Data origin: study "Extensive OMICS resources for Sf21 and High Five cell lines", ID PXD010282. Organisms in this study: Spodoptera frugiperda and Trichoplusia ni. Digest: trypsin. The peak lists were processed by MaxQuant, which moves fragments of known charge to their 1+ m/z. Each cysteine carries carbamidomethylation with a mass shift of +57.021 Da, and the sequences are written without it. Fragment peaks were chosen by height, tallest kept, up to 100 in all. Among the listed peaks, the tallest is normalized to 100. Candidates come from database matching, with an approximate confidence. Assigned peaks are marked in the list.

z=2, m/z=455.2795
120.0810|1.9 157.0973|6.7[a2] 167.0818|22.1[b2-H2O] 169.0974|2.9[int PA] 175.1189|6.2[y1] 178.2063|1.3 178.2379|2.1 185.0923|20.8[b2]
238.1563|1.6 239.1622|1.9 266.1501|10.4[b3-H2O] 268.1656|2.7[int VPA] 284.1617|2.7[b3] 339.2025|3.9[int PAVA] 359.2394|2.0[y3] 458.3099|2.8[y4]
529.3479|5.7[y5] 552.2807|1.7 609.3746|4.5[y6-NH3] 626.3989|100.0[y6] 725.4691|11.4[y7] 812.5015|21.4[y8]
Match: PSVPAVALR 99%
PTMs: none | Molecular formula: C41H72N12O11 | Share of listed intensity explained: 96% | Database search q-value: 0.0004 | Species: Trichoplusia ni | Termini: one end was not made by the enzyme